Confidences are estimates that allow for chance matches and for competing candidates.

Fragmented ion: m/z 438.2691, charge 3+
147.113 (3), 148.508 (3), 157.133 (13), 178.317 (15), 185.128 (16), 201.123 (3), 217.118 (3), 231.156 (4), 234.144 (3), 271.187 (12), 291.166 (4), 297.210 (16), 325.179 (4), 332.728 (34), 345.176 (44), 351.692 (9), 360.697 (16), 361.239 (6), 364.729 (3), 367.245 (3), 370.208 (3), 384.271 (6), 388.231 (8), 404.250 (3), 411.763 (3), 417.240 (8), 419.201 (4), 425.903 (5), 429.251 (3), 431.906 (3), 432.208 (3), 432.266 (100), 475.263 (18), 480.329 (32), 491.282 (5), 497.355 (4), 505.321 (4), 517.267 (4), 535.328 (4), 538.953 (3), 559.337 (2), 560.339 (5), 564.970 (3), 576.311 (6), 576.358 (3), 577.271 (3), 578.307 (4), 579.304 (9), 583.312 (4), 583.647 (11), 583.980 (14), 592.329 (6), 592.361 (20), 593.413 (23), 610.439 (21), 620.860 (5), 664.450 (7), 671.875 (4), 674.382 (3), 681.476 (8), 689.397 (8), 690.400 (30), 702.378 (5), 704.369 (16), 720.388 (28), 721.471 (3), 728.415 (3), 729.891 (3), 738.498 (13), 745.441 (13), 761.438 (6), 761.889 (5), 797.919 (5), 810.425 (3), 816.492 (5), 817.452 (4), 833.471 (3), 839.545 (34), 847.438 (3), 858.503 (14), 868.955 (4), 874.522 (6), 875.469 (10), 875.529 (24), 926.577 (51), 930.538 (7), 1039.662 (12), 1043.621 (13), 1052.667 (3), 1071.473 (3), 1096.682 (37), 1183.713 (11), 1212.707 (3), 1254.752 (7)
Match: RPLIIAGTSLGSK - 0.99
Mods: none | Theoretical neutral mass: 1311.7874 Da | Share of listed intensity explained: 71% | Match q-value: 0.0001 | Order not shown by the fragments: R1-P2
Annotation: {"147.113": "y1", "157.133": "IA-CO internal", "185.128": "IA internal", "201.123": "SL internal", "217.118": "y2-NH3", "234.144": "y2", "271.187": "c2", "291.166": "y3", "297.210": "b5^2", "325.179": "y7^2", "332.728": "b6^2", "345.176": "SLGS internal", "351.692": "y8-H2O^2", "360.697": "y8^2", "361.239": "b7^2", "367.245": "b3", "384.271": "c3", "388.231": "z4", "404.250": "y4", "411.763": "b8^2", "417.240": "y9^2", "432.266": "precursor-H2O^3", "475.263": "z5", "480.329": "b4", "491.282": "y5", "497.355": "c4", "576.311": "z6", "592.329": "y6", "592.361": "c12^2", "593.413": "b5", "610.439": "c5", "664.450": "b6", "681.476": "c6", "702.378": "y8-H2O", "704.369": "z8", "720.388": "y8", "721.471": "b7", "738.498": "c7", "817.452": "z9", "833.471": "y9", "839.545": "c8", "926.577": "c9", "930.538": "z10", "1039.662": "c10", "1043.621": "z11", "1096.682": "c11", "1183.713": "c12"}

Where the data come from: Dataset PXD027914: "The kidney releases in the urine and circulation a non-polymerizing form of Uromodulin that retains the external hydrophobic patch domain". Sample conditions: organism: Homo sapiens; method: Orbitrap Fusion Lumos, trypsin digest, EThcD. The digesting enzyme was trypsin. Method used for fragmentation: EThcD.